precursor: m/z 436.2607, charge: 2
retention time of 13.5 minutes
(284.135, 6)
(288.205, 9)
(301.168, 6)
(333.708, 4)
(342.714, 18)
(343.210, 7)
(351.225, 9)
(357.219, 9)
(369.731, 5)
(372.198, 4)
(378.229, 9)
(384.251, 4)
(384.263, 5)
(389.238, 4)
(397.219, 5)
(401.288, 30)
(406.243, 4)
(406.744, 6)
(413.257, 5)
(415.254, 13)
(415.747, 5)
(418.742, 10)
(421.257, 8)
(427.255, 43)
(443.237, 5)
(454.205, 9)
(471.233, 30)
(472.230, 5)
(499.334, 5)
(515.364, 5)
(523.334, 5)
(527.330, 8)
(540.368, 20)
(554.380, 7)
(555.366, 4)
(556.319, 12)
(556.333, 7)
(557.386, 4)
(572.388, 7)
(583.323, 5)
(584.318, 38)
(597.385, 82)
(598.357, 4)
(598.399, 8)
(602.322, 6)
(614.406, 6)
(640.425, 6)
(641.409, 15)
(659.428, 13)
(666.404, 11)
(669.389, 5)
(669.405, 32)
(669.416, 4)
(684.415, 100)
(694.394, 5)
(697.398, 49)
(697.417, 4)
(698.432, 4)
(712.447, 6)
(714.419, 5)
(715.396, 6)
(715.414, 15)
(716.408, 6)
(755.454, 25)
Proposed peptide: (ac)-GASGRLLR
Confidence: almost certain, 99%
Mods: acetylation on the N-terminus | Formula: C36H66N14O11 | Monoisotopic mass: 870.5035 Da | Error: +3.8 ppm | Cleavages seen: 6 of 7 | Measured neutral mass: 870.507 Da | Order not fixed by the main ion series: G1-A2
Explained peaks: 288.205 y2, 342.714 y6-NH3²⁺, 351.225 y6²⁺, 372.198 int. ASGR, 378.229 y7-NH3²⁺, 384.263 y3-NH3, 401.288 y3, 427.255 p-H2O²⁺, 443.237 a5, 454.205 b5-NH3, 471.233 b5, 540.368 y4-NH3, 556.319 a6, 557.386 y4, 584.318 b6, 597.385 y5-NH3, 614.406 y5, 669.405 a7, 684.415 y6-NH3, 697.398 b7, 755.454 y7-NH3

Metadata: Organism(s): Mus musculus. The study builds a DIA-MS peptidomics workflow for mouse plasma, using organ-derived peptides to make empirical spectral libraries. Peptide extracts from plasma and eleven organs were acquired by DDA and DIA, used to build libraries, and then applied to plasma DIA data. Recorded for this sample: material: liver; extract: endogenous peptide extract. These peptides were analyzed without prior protease digestion. What were the spectra measured on? timsTOF HT.